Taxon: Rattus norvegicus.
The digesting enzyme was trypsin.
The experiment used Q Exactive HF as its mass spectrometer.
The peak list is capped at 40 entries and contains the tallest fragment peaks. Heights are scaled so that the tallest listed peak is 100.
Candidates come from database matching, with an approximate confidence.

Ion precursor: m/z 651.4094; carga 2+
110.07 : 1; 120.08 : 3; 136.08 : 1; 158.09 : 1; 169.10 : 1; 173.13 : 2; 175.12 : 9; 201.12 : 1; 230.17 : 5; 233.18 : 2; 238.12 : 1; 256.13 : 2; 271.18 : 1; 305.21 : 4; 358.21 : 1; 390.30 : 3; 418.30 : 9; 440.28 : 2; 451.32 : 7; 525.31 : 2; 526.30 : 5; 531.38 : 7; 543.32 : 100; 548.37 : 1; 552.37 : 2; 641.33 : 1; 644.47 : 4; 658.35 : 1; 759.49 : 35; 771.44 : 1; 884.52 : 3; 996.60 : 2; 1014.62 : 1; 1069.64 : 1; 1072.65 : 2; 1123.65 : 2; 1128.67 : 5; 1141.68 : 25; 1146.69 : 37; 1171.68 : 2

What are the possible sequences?
[TMTpro]-LLIDPASIR
Conf.: 0.99

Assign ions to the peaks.
175.12	y1
543.32	y5
658.35	y6
771.44	y7
884.52	y8
418.30	b1
531.38	b2
644.47	b3
759.49	b4
1014.62	b7
158.09	y1-NH3
271.18	y2-NH3
358.21	y3-NH3
525.31	y5-H2O
526.30	y5-NH3
641.33	y6-NH3
996.60	b7-H2O
390.30	a1
169.10	PA internal
173.13	SI-CO internal
201.12	SI internal
238.12	PAS-H2O internal
256.13	PAS internal
305.21	whole tag

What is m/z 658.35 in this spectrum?
The m/z 658.35 peak is y6, meaning the last 6 residues (DPASIR), charge 1+.

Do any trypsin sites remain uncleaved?
No.

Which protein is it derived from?
Isoleucine--tRNA ligase, cytoplasmic (Iars1, F1LS86), residues 786 to 794.